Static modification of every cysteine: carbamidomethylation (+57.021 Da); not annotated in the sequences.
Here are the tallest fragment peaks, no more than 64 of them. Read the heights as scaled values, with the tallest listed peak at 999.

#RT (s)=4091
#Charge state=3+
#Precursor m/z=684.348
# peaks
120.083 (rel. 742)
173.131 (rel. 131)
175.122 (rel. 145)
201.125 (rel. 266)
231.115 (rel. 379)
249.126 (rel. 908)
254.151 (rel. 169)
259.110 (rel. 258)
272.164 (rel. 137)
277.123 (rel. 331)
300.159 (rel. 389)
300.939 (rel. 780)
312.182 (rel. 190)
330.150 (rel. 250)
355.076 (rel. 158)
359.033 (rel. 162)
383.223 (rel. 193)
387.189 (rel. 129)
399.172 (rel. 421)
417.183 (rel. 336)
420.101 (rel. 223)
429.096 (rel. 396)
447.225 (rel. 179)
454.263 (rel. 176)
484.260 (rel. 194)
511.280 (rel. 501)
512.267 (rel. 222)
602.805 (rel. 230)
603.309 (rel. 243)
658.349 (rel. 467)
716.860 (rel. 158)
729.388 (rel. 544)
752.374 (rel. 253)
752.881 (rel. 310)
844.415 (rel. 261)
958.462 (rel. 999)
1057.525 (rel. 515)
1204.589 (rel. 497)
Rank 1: EFASLADIFVNDAFGAAHR, probability 0.99
Share of listed intensity explained: 76%
Backbone bonds with an ion: 14 of 18
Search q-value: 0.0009
From protein: Phosphoglycerate kinase (pgk, A0A1D2KJJ8)
Observed mass: 2050.022 Da
Order not fixed by the main ion series: E1-F2, A3-L5, D7-I8
Labelled peaks: 958.462: y9; 249.126: a2; 120.083: Imm-F; 729.388: y7; 1057.525: y10; 511.280: y5; 1204.589: y11; 658.349: y6; 300.159: internal LAD; 417.183: b4-H2O; 277.123: b2; 752.881: y14++ isotope; 201.125: internal SL; 844.415: y8; 259.110: b2-H2O; 752.374: y14++; 330.150: b3-H2O; 603.309: y11++ isotope; 602.805: y11++; 383.223: y3; 312.182: y2; 454.263: y4; 254.151: internal ASL-H2O; 716.860: y13++; 175.122: y1; 272.164: internal ASL; 173.131: internal SL-CO; 387.189: internal SLAD

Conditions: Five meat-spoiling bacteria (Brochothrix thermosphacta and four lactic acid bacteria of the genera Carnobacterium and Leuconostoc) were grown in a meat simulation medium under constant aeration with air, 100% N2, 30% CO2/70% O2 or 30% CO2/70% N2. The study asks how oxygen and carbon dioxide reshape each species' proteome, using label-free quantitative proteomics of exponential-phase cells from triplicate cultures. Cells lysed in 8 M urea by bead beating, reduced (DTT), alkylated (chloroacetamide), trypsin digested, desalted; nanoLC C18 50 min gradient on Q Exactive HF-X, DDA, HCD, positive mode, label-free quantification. Sample conditions: material: bacterial cells; medium: meat simulation medium; time: exponential growth phase. The digesting enzyme was trypsin. Note that the data were acquired on Q Exactive HF-X with HCD fragmentation.